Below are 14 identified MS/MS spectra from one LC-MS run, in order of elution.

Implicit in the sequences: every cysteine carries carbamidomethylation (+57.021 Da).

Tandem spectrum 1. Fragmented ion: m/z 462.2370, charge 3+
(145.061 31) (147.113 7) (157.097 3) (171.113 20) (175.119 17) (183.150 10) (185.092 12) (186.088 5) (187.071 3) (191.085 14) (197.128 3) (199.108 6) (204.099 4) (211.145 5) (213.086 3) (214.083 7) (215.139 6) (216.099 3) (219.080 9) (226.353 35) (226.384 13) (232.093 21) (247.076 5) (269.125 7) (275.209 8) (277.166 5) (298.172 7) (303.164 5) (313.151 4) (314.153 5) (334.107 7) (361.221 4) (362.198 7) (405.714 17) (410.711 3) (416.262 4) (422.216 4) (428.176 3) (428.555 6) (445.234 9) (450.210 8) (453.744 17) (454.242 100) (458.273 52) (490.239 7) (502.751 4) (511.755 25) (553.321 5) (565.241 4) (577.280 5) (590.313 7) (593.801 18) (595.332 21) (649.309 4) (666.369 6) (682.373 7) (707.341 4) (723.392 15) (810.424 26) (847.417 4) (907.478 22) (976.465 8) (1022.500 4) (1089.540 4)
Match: TPPLEEQAEDKK (prob. 0.90)
Precursor error: +0.7 ppm
Bonds covered: 8 of 11
Protein match: Phosphatase and actin regulator 2 (PHACTR2, O75167)
Protein's organism: Homo sapiens
Neutral mass: 1383.689 Da
Identified fragments:
| m/z | ion |
|---|---|
| 147.113 | y1+ |
| 171.113 | a2+ |
| 199.108 | b2+ |
| 275.209 | y2+ |
| 428.555 | y11+++ |
| 590.313 | y5+ |
| 593.801 | y10++ |
| 649.309 | b6-H2O+ |
| 847.417 | y7+ |
| 976.465 | y8+ |
| 1089.540 | y9+ |
Likely interfering peptide: SGSMDPSGAHPSVR (3+), giving b2+ 145.061, y1+ 175.119, b3+ 232.093, y3+ 361.221, y4+ 458.273, y5+ 595.332, y6+ 666.369, y7+ 723.392, y8+ 810.424, y9+ 907.478, y10+ 1022.500

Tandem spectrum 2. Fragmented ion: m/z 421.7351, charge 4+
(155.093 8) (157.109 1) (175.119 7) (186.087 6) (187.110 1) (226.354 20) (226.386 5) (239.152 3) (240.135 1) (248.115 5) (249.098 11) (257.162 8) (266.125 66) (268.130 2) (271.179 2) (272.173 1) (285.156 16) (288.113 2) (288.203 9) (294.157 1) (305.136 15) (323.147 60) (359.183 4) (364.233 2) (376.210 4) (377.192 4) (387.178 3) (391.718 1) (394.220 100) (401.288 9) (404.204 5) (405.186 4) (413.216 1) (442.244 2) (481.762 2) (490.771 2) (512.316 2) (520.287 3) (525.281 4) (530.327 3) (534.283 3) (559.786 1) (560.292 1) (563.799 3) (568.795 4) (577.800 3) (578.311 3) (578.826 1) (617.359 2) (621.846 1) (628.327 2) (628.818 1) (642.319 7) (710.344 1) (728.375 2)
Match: RPTSSPRPTSSELLR (prob. 0.99)
Precursor error: +2.9 ppm
Bonds covered: 8 of 14
Protein match: Protein FAM83B (FAM83B, Q5T0W9)
Protein's organism: Homo sapiens
Neutral mass: 1682.911 Da
Identified fragments:
| m/z | ion |
|---|---|
| 157.109 | y1-H2O+ |
| 175.119 | y1+ |
| 271.179 | y2-NH3+ |
| 288.203 | y2+ |
| 391.718 | b7++ |
| 394.220 | y7-H2O++ |
| 401.288 | y3+ |
| 442.244 | b4+ |
| 481.762 | b9-H2O++ |
| 490.771 | b9++ |
| 512.316 | y4-H2O+ |
| 525.281 | b10-H2O++ |
| 530.327 | y4+ |
| 534.283 | b10++ |
| 568.795 | b11-H2O++ |
| 577.800 | b11++ |
| 617.359 | y5+ |
| 621.846 | y11++ |
| 642.319 | b12++ |

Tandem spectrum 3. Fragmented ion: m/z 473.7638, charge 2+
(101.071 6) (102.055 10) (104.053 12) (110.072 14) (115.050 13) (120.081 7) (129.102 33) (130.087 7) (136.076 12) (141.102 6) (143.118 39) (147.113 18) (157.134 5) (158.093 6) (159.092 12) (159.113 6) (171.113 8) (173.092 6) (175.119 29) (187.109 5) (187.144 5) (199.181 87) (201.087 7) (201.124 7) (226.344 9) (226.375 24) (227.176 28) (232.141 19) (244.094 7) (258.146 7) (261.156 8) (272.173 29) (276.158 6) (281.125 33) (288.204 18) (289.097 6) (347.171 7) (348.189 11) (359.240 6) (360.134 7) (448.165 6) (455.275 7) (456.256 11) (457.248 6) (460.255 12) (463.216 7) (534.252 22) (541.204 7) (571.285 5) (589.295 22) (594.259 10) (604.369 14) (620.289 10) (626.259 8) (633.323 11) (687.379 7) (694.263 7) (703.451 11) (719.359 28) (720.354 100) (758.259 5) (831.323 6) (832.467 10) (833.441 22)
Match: ILSVADSNK (prob. 0.99)
Precursor error: -0.1 ppm
Bonds covered: 8 of 8
Protein match: Plastin-1 (PLS1, Q14651)
Protein's organism: Homo sapiens
Neutral mass: 945.513 Da
Identified fragments:
| m/z | ion |
|---|---|
| 129.102 | y1-H2O+ |
| 130.087 | y1-NH3+ |
| 147.113 | y1+ |
| 199.181 | a2+ |
| 227.176 | b2+ |
| 258.146 | internal-SVA |
| 261.156 | y2+ |
| 348.189 | y3+ |
| 463.216 | y4+ |
| 534.252 | y5+ |
| 633.323 | y6+ |
| 720.354 | y7+ |
| 833.441 | y8+ |

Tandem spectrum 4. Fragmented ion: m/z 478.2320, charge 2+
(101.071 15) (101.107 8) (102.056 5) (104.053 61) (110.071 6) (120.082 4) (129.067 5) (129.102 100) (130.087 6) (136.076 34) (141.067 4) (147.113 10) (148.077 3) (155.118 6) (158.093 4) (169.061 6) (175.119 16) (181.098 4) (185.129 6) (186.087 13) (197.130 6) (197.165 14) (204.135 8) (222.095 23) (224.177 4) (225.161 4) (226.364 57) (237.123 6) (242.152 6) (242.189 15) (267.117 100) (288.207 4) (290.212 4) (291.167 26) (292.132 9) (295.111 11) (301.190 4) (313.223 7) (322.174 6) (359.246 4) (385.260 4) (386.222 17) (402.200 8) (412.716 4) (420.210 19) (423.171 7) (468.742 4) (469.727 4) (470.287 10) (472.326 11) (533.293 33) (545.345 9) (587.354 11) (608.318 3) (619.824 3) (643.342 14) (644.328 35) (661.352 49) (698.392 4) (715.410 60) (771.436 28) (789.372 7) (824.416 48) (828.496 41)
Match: MYQLESGK (prob. 0.99)
Precursor error: +1.4 ppm
Bonds covered: 7 of 7
Protein match: TBC1 domain family member 7 (TBC1D7, Q9P0N9)
Protein's organism: Homo sapiens
Neutral mass: 954.449 Da
Identified fragments:
| m/z | ion |
|---|---|
| 101.071 | immonium Q |
| 101.107 | immonium K |
| 102.056 | immonium E |
| 104.053 | immonium M |
| 129.102 | y1-H2O+ |
| 130.087 | y1-NH3+ |
| 136.076 | immonium Y |
| 147.113 | y1+ |
| 204.135 | y2+ |
| 242.152 | internal-QL |
| 267.117 | a2+ |
| 291.167 | y3+ |
| 292.132 | internal-YQ |
| 295.111 | b2+ |
| 322.174 | y6-H2O++ |
| 402.200 | y4-H2O+ |
| 412.716 | y7++ |
| 420.210 | y4+ |
| 423.171 | b3+ |
| 533.293 | y5+ |
| 643.342 | y6-H2O+ |
| 644.328 | y6-NH3+ |
| 661.352 | y6+ |
| 824.416 | y7+ |

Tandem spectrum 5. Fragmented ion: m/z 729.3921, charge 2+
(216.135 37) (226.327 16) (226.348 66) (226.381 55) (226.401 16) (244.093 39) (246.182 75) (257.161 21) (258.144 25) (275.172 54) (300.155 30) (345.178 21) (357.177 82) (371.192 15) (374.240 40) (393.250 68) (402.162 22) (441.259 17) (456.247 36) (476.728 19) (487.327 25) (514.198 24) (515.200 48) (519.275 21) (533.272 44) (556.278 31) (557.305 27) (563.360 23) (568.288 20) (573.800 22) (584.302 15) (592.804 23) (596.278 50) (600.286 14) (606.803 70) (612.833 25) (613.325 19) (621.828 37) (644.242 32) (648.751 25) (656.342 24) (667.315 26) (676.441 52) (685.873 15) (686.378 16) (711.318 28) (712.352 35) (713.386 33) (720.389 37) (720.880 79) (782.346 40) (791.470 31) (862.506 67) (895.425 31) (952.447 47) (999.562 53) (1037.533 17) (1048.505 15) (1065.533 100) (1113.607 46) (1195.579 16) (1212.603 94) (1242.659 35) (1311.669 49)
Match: SKENHADLGIFVK (prob. 0.99)
Precursor error: +1.5 ppm
Bonds covered: 12 of 12
Protein match: Partitioning defective 3 homolog (PARD3, Q8TEW0)
Protein's organism: Homo sapiens
Neutral mass: 1456.770 Da
Identified fragments:
| m/z | ion |
|---|---|
| 216.135 | b2+ |
| 244.093 | internal-EN |
| 246.182 | y2+ |
| 258.144 | internal-KE |
| 300.155 | internal-ADL |
| 345.178 | b3+ |
| 357.177 | internal-ADLG |
| 393.250 | y3+ |
| 476.728 | b9++ |
| 533.272 | b10++ |
| 557.305 | y10++ |
| 563.360 | y5+ |
| 568.288 | a5+ |
| 596.278 | b5+ |
| 606.803 | b11++ |
| 621.828 | y11++ |
| 656.342 | b12++ |
| 667.315 | b6+ |
| 676.441 | y6+ |
| 685.873 | y12++ |
| 686.378 | y12++ iso1 |
| 720.389 | prec-H2O++ |
| 720.880 | prec-NH3++ |
| 782.346 | b7+ |
| 791.470 | y7+ |
| 862.506 | y8+ |
| 895.425 | b8+ |
| 952.447 | b9+ |
| 999.562 | y9+ |
| 1037.533 | a10+ |
| 1048.505 | b10-NH3+ |
| 1065.533 | b10+ |
| 1113.607 | y10+ |
| 1195.579 | b11-NH3+ |
| 1212.603 | b11+ |
| 1242.659 | y11+ |
| 1311.669 | b12+ |

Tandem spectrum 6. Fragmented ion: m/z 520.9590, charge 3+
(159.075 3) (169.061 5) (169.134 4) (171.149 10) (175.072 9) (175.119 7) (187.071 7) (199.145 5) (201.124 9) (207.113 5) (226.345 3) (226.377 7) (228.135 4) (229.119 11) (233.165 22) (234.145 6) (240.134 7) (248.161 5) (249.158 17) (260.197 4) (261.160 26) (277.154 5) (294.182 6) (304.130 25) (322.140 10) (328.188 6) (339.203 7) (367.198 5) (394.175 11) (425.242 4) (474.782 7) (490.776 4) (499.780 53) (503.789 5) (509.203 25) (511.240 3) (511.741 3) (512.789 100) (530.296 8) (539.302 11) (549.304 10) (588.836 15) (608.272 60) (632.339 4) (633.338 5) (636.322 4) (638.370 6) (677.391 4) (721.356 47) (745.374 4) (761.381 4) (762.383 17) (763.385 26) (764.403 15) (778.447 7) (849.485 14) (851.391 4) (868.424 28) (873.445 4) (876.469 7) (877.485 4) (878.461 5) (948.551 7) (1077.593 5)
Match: EGVVVEVATKPAAYK (prob. 0.99)
Precursor error: -0.5 ppm
Bonds covered: 9 of 14
Protein match: Protein capicua homolog (CIC, Q96RK0)
Protein's organism: Homo sapiens
Neutral mass: 1559.855 Da
Identified fragments:
| m/z | ion |
|---|---|
| 159.075 | a2+ |
| 169.061 | b2-H2O+ |
| 187.071 | b2+ |
| 339.203 | y6++ |
| 367.198 | b4-H2O+ |
| 425.242 | y8++ |
| 474.782 | y9++ |
| 530.296 | y10-H2O++ |
| 539.302 | y10++ |
| 549.304 | y5+ |
| 588.836 | y11++ |
| 638.370 | y12++ |
| 778.447 | y7+ |
| 849.485 | y8+ |
| 948.551 | y9+ |
| 1077.593 | y10+ |
Likely interfering peptide: SSFLVDCSK (2+), giving b2+ 175.072, y2+ 234.145, b3+ 322.140, y3+ 394.175, y4+ 509.203, y5+ 608.272, y6+ 721.356, y7+ 868.424

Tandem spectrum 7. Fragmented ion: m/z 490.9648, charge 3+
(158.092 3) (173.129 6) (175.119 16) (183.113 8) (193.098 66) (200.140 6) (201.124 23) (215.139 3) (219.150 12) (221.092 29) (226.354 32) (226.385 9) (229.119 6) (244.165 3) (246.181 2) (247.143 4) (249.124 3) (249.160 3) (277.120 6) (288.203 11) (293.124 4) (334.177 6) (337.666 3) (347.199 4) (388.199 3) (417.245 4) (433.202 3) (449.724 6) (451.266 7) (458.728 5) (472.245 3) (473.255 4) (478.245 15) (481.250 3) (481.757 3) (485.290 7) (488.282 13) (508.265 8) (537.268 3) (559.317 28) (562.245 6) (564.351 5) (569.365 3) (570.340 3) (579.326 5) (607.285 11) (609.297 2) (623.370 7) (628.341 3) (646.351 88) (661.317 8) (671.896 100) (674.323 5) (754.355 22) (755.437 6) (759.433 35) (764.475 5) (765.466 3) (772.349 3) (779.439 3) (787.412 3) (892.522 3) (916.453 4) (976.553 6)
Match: KPLRPDSLIIYR (prob. 0.98)
Precursor error: +0.5 ppm
Bonds covered: 7 of 11
Protein match: Protein FAM110C (FAM110C, Q1W6H9)
Protein's organism: Homo sapiens
Neutral mass: 1469.873 Da
Identified fragments:
| m/z | ion |
|---|---|
| 158.092 | y1-NH3+ |
| 175.119 | y1+ |
| 451.266 | y3+ |
| 485.290 | prec-NH3+++ |
| 564.351 | y4+ |
| 579.326 | internal-PLRPD |
| 623.370 | y10++ |
| 671.896 | y11++ |
| 764.475 | y6+ |
| 976.553 | y8+ |

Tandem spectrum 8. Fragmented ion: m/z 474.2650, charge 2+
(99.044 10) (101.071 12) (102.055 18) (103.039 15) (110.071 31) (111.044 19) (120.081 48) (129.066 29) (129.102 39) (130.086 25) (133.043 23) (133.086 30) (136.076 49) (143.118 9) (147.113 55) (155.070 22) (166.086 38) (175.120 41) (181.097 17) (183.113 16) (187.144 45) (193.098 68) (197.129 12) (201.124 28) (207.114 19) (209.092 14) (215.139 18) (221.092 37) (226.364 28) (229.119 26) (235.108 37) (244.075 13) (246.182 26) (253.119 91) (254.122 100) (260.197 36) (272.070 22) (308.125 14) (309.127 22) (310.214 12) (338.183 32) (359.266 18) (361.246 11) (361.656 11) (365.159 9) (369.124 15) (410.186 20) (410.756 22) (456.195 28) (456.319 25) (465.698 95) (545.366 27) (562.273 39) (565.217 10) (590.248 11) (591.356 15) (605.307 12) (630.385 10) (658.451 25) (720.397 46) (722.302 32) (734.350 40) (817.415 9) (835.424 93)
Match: ECLSVLVK (prob. 0.90)
Precursor error: -0.3 ppm
Bonds covered: 5 of 7
Protein match: E3 ubiquitin-protein ligase HERC2 (HERC2, O95714)
Protein's organism: Homo sapiens
Neutral mass: 946.515 Da
Identified fragments:
| m/z | ion |
|---|---|
| 102.055 | a1+ |
| 129.102 | y1-H2O+ |
| 130.086 | y1-NH3+ |
| 133.043 | immonium C(cam) |
| 147.113 | y1+ |
| 246.182 | y2+ |
| 272.070 | b2-H2O+ |
| 359.266 | y3+ |
| 545.366 | y5+ |
| 658.451 | y6+ |

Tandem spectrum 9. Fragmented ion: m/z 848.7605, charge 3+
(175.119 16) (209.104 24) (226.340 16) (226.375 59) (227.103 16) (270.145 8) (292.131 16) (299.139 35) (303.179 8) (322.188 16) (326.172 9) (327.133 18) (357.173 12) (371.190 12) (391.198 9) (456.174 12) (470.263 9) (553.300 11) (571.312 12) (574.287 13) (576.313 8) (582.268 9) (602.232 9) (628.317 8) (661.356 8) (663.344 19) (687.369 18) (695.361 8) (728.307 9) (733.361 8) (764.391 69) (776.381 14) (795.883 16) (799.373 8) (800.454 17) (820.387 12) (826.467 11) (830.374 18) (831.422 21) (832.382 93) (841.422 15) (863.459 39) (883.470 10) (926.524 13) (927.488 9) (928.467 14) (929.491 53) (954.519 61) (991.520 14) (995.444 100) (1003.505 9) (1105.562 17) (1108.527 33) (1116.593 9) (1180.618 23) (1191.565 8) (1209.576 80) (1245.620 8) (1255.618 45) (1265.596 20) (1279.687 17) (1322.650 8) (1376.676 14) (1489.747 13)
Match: ISRPGMALGAPEVCNQVTSSQSVR (prob. 0.99)
Precursor error: +0.5 ppm
Bonds covered: 11 of 23
Protein match: R3H domain-containing protein 2 (R3HDM2, Q9Y2K5)
Protein's organism: Homo sapiens
Neutral mass: 2543.260 Da
Identified fragments:
| m/z | ion |
|---|---|
| 175.119 | y1+ |
| 326.172 | internal-PEV |
| 576.313 | y5+ |
| 663.344 | y6+ |
| 695.361 | b7-H2O+ |
| 728.307 | internal-PEVCNQ |
| 764.391 | y7+ |
| 795.883 | y14++ |
| 826.467 | b8+ |
| 863.459 | y8+ |
| 926.524 | a10+ |
| 954.519 | b10+ |
| 991.520 | y9+ |
| 1105.562 | y10+ |
| 1180.618 | b12+ |
| 1265.596 | y11+ |
| 1279.687 | b13+ |

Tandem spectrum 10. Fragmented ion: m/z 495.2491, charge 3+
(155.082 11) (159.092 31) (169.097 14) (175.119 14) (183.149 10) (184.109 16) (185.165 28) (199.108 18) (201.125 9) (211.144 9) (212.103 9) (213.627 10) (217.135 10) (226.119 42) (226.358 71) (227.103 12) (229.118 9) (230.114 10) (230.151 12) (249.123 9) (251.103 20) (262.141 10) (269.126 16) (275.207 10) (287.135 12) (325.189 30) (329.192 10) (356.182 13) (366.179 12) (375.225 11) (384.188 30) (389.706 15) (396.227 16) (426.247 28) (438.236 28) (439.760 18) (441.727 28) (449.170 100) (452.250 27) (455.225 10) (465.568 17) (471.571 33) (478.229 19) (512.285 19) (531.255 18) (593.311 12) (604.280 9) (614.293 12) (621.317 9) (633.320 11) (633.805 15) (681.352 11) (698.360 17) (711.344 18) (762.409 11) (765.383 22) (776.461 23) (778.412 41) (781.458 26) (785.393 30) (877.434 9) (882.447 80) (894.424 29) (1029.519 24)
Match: APGTQFPSWHLDK (prob. 0.99)
Precursor error: -0.1 ppm
Bonds covered: 10 of 12
Protein match: Kinesin light chain 3 (KLC3, Q6P597)
Protein's organism: Homo sapiens
Neutral mass: 1482.725 Da
Identified fragments:
| m/z | ion |
|---|---|
| 159.092 | immonium W |
| 169.097 | b2+ |
| 226.119 | b3+ |
| 262.141 | y2+ |
| 269.126 | internal-GTQ-H2O |
| 287.135 | internal-GTQ |
| 366.179 | internal-HLD |
| 375.225 | y3+ |
| 384.188 | internal-PGTQ |
| 441.727 | y7++ |
| 455.225 | b5+ |
| 471.571 | y12+++ |
| 512.285 | y4+ |
| 531.255 | internal-PGTQF |
| 621.317 | internal-PSWHL |
| 698.360 | y5+ |
| 785.393 | y6+ |
| 882.447 | y7+ |
| 1029.519 | y8+ |

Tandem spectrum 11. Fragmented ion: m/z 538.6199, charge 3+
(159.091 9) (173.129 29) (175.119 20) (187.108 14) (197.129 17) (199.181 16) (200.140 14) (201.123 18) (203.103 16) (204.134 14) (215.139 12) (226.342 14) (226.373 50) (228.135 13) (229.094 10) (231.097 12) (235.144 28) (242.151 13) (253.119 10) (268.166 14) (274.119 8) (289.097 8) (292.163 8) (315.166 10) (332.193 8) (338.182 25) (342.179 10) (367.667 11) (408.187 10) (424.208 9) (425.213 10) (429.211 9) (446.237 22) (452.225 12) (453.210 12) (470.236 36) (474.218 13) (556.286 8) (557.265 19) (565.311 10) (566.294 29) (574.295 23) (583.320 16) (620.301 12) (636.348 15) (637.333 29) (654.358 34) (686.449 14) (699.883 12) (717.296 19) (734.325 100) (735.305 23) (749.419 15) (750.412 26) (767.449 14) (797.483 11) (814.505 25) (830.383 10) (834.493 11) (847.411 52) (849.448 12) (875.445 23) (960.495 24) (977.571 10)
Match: QLNNLALLCQNQGK (prob. 0.99)
Precursor error: +1.5 ppm
Bonds covered: 10 of 13
Neutral mass: 1612.838 Da
Identified fragments:
| m/z | ion |
|---|---|
| 187.108 | y2-NH3+ |
| 200.140 | internal-LN-CO |
| 204.134 | y2+ |
| 228.135 | internal-LN |
| 229.094 | internal-NN |
| 242.151 | b2+ |
| 289.097 | internal-CQ |
| 315.166 | y3-NH3+ |
| 332.193 | y3+ |
| 338.182 | b3-H2O+ |
| 342.179 | internal-LNN |
| 367.667 | y6++ |
| 424.208 | y7++ |
| 429.211 | y4-NH3+ |
| 446.237 | y4+ |
| 452.225 | b4-H2O+ |
| 453.210 | b4-NH3+ |
| 470.236 | b4+ |
| 557.265 | y5-NH3+ |
| 565.311 | b5-H2O+ |
| 566.294 | b5-NH3+ |
| 574.295 | y5+ |
| 583.320 | b5+ |
| 636.348 | b6-H2O+ |
| 637.333 | b6-NH3+ |
| 654.358 | b6+ |
| 717.296 | y6-NH3+ |
| 734.325 | y6+ |
| 750.412 | b7-NH3+ |
| 767.449 | b7+ |
| 830.383 | y7-NH3+ |
| 847.411 | y7+ |
| 960.495 | y8+ |

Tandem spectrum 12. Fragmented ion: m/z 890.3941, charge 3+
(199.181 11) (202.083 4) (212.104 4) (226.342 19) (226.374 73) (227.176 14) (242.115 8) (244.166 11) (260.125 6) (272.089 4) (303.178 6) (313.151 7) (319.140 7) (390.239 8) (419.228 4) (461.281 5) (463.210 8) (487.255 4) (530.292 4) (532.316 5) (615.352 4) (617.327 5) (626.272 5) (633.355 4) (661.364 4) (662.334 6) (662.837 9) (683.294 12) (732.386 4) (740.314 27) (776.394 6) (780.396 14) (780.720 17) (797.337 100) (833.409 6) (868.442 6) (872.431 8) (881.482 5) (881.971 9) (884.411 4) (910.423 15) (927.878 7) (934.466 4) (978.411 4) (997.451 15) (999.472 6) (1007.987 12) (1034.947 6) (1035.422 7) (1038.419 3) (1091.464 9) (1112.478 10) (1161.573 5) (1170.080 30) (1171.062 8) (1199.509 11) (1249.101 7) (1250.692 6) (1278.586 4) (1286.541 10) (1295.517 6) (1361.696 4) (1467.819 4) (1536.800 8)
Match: LLYAATADDSSSSTSSDSLGGGYCGAR (prob. 0.99)
Precursor error: +1.7 ppm
Bonds covered: 16 of 26
Protein match: Insulin receptor substrate 1 (IRS1, P35568)
Protein's organism: Homo sapiens
Neutral mass: 2668.160 Da
Identified fragments:
| m/z | ion |
|---|---|
| 199.181 | a2+ |
| 227.176 | b2+ |
| 303.178 | y3+ |
| 390.239 | b3+ |
| 419.228 | internal-LYAA |
| 461.281 | b4+ |
| 463.210 | y4+ |
| 532.316 | b5+ |
| 615.352 | b6-H2O+ |
| 626.272 | y5+ |
| 633.355 | b6+ |
| 683.294 | y6+ |
| 740.314 | y7+ |
| 797.337 | y8+ |
| 910.423 | y9+ |
| 997.451 | y10+ |
| 1112.478 | y11+ |
| 1199.509 | y12+ |
| 1286.541 | y13+ |

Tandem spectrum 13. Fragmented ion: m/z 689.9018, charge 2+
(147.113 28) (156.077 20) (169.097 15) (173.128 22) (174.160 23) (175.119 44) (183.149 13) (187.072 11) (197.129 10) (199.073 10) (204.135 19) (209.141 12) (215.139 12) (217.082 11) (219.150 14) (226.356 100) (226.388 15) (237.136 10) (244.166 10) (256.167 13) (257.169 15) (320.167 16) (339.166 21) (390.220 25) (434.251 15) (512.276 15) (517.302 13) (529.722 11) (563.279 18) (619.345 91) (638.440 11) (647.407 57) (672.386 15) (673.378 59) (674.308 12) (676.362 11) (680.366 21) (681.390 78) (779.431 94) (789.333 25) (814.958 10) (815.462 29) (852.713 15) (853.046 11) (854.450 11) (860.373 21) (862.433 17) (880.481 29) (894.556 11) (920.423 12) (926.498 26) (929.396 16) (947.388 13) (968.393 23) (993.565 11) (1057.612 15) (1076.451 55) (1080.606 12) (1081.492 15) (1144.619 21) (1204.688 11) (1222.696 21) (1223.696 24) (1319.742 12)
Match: RAALIIQQYFR (prob. 0.90)
Precursor error: +0.7 ppm
Bonds covered: 7 of 10
Protein match: Unconventional myosin-Vc (MYO5C, Q9NQX4)
Protein's organism: Homo sapiens
Neutral mass: 1377.789 Da
Identified fragments:
| m/z | ion |
|---|---|
| 175.119 | y1+ |
| 638.440 | b6+ |
| 681.390 | prec-NH3++ |
| 854.450 | y6+ |
| 894.556 | b8+ |
| 1057.612 | b9+ |
| 1080.606 | y8+ |
| 1204.688 | b10+ |
| 1222.696 | y10+ |
| 1223.696 | y10+ iso1 |

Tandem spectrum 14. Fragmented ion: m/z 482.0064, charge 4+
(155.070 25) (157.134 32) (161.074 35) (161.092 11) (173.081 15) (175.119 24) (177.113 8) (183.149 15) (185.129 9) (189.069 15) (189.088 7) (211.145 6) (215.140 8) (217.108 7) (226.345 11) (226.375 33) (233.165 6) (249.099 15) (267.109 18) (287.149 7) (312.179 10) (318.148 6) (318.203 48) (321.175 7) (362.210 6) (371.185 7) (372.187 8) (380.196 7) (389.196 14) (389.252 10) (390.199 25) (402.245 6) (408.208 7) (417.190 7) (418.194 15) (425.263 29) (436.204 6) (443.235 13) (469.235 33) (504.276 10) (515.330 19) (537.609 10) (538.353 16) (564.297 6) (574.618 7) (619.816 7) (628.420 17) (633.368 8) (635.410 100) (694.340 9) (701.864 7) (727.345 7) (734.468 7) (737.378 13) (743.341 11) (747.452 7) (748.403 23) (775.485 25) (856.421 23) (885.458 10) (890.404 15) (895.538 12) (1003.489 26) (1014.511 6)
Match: GMLYLHEEAFVPILHR (prob. 0.90)
Precursor error: -3.3 ppm
Bonds covered: 7 of 15
Protein match: Mitogen-activated protein kinase kinase kinase 21 (MAP3K21, Q5TCX8)
Protein's organism: Homo sapiens
Neutral mass: 1923.996 Da
Identified fragments:
| m/z | ion |
|---|---|
| 161.074 | a2+ |
| 175.119 | y1+ |
| 189.069 | b2+ |
| 312.179 | y2+ |
| 318.203 | y5++ |
| 380.196 | internal-LHE |
| 425.263 | y3+ |
| 694.340 | b12++ |
| 734.468 | y6+ |
Likely interfering peptide: ALEHAFQLEHIMDLTR (4+), giving b2+ 185.129, y3+ 389.252, y4+ 504.276, y6+ 748.403, y7+ 885.458, y8+ 1014.511

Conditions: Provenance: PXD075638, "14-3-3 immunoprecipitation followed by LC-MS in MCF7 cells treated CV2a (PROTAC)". The sample was prepared from Homo sapiens. The sample: strain: MCF7; material: cells; extract: pan-14-3-3 immunoprecipitation. The proteins were cleaved with trypsin. Spectra from Orbitrap Exploris 480, fragmentation method HCD.